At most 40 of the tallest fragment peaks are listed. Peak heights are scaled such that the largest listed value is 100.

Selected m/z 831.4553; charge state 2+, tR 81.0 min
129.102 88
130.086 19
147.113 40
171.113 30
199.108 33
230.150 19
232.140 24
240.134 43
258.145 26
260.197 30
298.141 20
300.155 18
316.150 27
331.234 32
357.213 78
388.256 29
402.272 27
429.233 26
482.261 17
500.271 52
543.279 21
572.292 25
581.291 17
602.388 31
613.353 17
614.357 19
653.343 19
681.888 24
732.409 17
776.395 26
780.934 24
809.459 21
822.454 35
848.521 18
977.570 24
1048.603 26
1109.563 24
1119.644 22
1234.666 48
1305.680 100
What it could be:
1. TPTKDAAEFVTIQLK (99%)
Modifications: none | Molecular formula: C75H124N18O24 | Theoretical neutral mass: 1660.9036 Da | Precursor error: -4.5 ppm | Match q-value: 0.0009 | Protein match: Vitellogenin (NEMVEDRAFT_v1g205229, A7S177) | Residues: 1111-1125 | Protein's organism: Nematostella vectensis | Termini: one end was not made by the enzyme
Peak identities: 129.102 [y1-H2O] | 1234.666 [y11] | 147.113 [y1] | 822.454 [precursor-H2O(2+)] | 199.108 [b2] | 602.388 [y5] | 171.113 [a2] | 260.197 [y2] | 388.256 [y3] | 1048.603 [y9] | 572.292 [b11-H2O(2+)] | 681.888 [y12(2+)] | 780.934 [y14(2+)] | 977.570 [y8] | 1119.644 [y10] | 543.279 [b5] | 230.150 [int(TK)] | 130.086 [y1-NH3] | 300.155 [b3] | 848.521 [y7] | 581.291 [b11(2+)] | 732.409 [y13(2+)]

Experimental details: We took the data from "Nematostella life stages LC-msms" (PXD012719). Source species: Nematostella vectensis. Proteolysis: trypsin. Spectra from Q Exactive, fragmentation method HCD.